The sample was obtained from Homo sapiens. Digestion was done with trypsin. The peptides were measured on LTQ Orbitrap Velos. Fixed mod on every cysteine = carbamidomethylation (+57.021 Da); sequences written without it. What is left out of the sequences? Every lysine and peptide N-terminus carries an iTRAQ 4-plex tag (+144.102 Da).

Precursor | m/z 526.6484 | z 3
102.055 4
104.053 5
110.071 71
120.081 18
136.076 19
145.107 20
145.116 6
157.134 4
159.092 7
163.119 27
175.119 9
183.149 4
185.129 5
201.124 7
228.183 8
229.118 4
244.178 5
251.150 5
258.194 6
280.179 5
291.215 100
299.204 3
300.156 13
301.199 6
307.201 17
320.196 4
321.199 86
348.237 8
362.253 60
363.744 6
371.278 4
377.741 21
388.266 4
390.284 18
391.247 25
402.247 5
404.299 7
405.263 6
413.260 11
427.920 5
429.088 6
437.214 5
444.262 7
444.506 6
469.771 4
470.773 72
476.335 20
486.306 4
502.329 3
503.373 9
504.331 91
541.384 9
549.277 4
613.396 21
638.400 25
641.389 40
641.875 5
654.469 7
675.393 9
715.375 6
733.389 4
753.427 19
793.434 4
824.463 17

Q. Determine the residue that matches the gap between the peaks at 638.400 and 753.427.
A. Taking the difference yields 115.027, in agreement with aspartate (D), residue mass 115.027.

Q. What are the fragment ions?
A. 291.215 y1 +K, 362.253 y2 +A, 638.400 y4 +IY, 753.427 y5 +D, 824.463 y6 +A, 244.178 b1 +V, 391.247 b2 +F, 504.331 b3 +L, 641.389 b4 +H, 321.199 b4^2, 377.741 b5^2 +L, 413.260 b6^2 +A, 470.773 b7^2 +D, 476.335 a3, 613.396 a4, 157.134 int LA-28, 185.129 int LA, 201.124 int DI-28, 229.118 int DI, 251.150 int LH, 300.156 int LAD, 437.214 int HLAD, 110.071 immonium H, 120.081 immonium F, 136.076 immonium Y

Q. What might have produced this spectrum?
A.
1. VFLHLADIYAK | 0.99

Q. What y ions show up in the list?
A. y1, y2, y4, y5 and y6.

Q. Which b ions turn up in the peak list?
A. b1, b2, b3, b4, b5, b6 and b7.

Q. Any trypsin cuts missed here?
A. No.

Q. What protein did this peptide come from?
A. Protein RRP5 homolog (PDCD11, Q14690), residues 1693 to 1703.